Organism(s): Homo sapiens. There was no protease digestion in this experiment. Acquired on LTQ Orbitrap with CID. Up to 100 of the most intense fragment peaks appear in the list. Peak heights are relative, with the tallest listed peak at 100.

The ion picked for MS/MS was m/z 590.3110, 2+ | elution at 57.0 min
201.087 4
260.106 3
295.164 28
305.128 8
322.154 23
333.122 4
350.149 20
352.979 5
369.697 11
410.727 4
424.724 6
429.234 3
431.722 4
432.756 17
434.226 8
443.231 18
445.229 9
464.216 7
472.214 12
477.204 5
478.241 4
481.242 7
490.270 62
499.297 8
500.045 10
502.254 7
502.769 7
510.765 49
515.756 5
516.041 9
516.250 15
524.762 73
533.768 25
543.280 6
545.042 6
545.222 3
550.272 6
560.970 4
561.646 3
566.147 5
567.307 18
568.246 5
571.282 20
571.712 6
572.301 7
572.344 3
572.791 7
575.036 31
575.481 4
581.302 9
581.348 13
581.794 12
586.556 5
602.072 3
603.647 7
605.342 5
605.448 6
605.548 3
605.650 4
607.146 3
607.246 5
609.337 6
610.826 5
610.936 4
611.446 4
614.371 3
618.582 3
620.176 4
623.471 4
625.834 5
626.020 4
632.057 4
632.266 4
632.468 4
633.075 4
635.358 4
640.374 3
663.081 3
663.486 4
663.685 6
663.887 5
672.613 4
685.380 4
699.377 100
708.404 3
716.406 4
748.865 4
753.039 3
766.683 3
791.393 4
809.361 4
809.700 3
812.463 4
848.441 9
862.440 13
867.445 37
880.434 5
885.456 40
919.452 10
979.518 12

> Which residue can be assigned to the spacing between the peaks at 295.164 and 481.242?
Observed difference: 186.078. Matching residue: tryptophan (W). Residue mass: 186.079.

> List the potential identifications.
AEDRVKWYL (secure)

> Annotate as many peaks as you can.
- b6+, 699.377
- b8++, 524.762
- y7++, 490.270
- b7+, 885.456
- b7-H2O+, 867.445
- y2+, 295.164
- internal WY-CO, 322.154
- internal WY, 350.149
- b5+, 571.282
- b7++, 443.231
- y6++, 432.756
- b8-NH3++, 516.250
- b4+, 472.214
- p-NH3++, 581.794
- p-H2O++, 581.302
- b7-H2O++, 434.226
- internal DRVK, 499.297
- y3+, 481.242
- y4+, 609.337
- b8-H2O++, 515.756
- internal KWY, 478.241
- b2+, 201.087
- y5+, 708.404

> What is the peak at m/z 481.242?
Peak m/z 481.242 -> y3+: the last 3 residues (WYL), charge 1+.

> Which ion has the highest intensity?
The m/z 699.377 peak is b6+, meaning the first 6 residues (AEDRVK), charge 1+.

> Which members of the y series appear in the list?
y2, y3, y4, y5, y6 and y7.